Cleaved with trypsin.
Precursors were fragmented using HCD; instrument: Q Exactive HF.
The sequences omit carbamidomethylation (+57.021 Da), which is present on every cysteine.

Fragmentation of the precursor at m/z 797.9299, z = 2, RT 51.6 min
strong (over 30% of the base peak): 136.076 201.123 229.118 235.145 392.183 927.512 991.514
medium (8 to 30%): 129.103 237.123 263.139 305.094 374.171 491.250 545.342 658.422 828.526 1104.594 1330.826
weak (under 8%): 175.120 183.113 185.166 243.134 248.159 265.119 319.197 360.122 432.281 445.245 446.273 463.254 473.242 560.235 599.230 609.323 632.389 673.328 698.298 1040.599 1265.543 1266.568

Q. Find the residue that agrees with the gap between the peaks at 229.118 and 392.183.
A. A gap of 163.065 fits tyrosine (Y), residue mass 163.063.

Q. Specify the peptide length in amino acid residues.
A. 14 residues in total.

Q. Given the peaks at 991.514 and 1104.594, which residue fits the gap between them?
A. The difference is 113.080, which corresponds to leucine or isoleucine (L/I), residue mass 113.084.

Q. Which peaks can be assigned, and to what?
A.
248.16  y2
319.20  y3
432.28  y4
991.51  y9
1104.59  y10
229.12  b2
392.18  b3
491.25  b4
129.10  y1-H2O
927.51  y9-CH4SO
1040.60  y10-CH4SO
374.17  b3-H2O
473.24  b4-H2O
201.12  a2
463.25  a4
235.15  int VY-CO
263.14  int VY
360.12  int PM[+15.9949]D
560.24  int PM[+15.9949]DTV
136.08  immonium Y

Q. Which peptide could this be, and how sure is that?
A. EVYVLPM[+15.9949]DTVLATK
P(correct): 90%
Next best: none

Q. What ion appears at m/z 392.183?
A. The m/z 392.183 peak is b3, meaning the first 3 residues (EVY), charge 1+.

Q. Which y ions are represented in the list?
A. y2, y3, y4, y9 and y10.